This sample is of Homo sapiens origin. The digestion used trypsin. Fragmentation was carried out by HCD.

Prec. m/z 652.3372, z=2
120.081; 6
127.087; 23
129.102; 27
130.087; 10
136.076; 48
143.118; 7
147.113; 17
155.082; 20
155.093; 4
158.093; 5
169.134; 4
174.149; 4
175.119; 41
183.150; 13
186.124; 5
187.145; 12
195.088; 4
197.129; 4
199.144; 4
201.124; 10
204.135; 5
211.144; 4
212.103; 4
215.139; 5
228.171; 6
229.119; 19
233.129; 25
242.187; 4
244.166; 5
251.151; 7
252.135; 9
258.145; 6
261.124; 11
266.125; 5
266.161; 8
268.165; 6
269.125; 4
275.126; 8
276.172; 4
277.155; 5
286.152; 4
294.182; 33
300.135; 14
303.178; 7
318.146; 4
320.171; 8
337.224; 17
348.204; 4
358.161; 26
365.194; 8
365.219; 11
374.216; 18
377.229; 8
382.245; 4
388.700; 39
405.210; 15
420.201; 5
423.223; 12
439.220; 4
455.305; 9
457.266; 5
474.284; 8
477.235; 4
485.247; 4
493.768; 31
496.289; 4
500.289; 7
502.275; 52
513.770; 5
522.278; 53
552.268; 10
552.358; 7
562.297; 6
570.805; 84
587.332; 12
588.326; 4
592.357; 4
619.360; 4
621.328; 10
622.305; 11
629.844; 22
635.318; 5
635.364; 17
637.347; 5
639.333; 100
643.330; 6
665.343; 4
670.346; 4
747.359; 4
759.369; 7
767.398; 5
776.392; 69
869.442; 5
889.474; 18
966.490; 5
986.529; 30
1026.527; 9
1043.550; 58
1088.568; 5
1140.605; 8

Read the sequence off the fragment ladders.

Precursor m/z = 652.3372, charge = 2+, neutral mass = 1302.660 Da.

With water plus a proton (19.018) as the starting point, the y ladder from the C-terminus reads:
y1 175.119: +156.101 = R
y2 303.178: +128.059 = Q
y3 374.216: +71.038 = A
y4 502.275: +128.059 = Q
y5 639.333: +137.058 = H
y6 776.392: +137.059 = H
y7 889.474: +113.082 = L/I
y8 986.529: +97.055 = P
y9 1043.550: +57.021 = G
y10 1140.605: +97.055 = P
Whole peptide (MH+) minus the last y ion: 163.06 = Y

b series, N-terminal residue first, counted from a proton (1.007):
b2 261.124: +260.117 = possibly L/I + M(+15.99), or P + Y
b3 318.146: +57.022 = G
b? 665.343: +347.197 = a gap, left open

It matches YPGPLHHQAQR, which is 1302.658 Da by calculation. The ladders do not distinguish L from I.

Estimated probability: 99%
Peak assignments:
mz,ion
175.119,y1 +R
303.178,y2 +Q
374.216,y3 +A
502.275,y4 +Q
639.333,y5 +H
320.171,y5²⁺
776.392,y6 +H
388.700,y6²⁺
889.474,y7 +L
986.529,y8 +P
493.768,y8²⁺
1043.550,y9 +G
522.278,y9²⁺
1140.605,y10 +P
570.805,y10²⁺
261.124,b2 +YP
318.146,b3 +G
665.343,b6 +PLH
158.093,y1-NH3
286.152,y2-NH3
485.247,y4-NH3
622.305,y5-NH3
759.369,y6-NH3
1026.527,y9-NH3
513.770,y9-NH3²⁺
562.297,y10-NH3²⁺
300.135,b3-H2O
233.129,a2
637.347,a6
643.330,prec-H2O²⁺
127.087,int. PG-CO
155.082,int. PG
183.150,int. PL-CO
211.144,int. PL
251.151,int. LH
252.135,int. PGP
266.125,int. HQ
268.165,int. GPL
275.126,int. HH
348.204,int. PLH
365.219,int. PGPL
136.076,Y immonium